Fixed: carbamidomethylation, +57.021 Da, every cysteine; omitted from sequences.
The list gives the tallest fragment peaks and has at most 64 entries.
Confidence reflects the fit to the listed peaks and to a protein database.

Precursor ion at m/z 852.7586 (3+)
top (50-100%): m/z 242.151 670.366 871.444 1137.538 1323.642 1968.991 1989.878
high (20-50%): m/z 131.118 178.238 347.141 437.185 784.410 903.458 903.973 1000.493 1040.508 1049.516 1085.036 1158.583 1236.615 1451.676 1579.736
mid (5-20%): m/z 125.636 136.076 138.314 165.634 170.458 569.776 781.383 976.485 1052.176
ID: IQM[Oxidation]AQYLLQQSVHESNPNLGGGR
Conf.: secure
Runners-up: none
Chemical formula: C108H174N34O36S; Precursor error: -0.4 ppm; Intensity explained: 70%; Protein: SFRICE_001523 (SFRICE_001523, A0A2H1VGH6); Location: 416-438; Observed mass: 2555.254 Da; Order taken from the database: I1-Q2, M3-Q5, P17-N18, L19-R23
Fragment annotation:
| m/z | ion |
|---|---|
| 136.076 | immonium Y |
| 242.151 | b2 |
| 347.141 | internal-QM[Oxidation]A |
| 670.366 | y7 |
| 781.383 | y15-H2O^2 |
| 784.410 | y8 |
| 871.444 | y9 |
| 903.458 | y17^2 |
| 976.485 | y18-NH3^2 |
| 1000.493 | y10 |
| 1040.508 | b18-H2O^2 |
| 1049.516 | b18^2 |
| 1137.538 | y11 |
| 1236.615 | y12 |
| 1323.642 | y13 |
| 1451.676 | y14 |
| 1579.736 | y15 |
| 1968.991 | y18 |

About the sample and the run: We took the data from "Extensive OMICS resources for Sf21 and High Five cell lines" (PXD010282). The study's record names Spodoptera frugiperda and Trichoplusia ni. Experimental condition: strain: High Five; material: cells; extract: tryptic peptides, high pH reversed-phase prefractionated; method: MaxQuant Andromeda peak list, HCD FTMS. Peptides were generated by digestion with trypsin. The software merged each recognised isotope cluster into one peak at charge 1.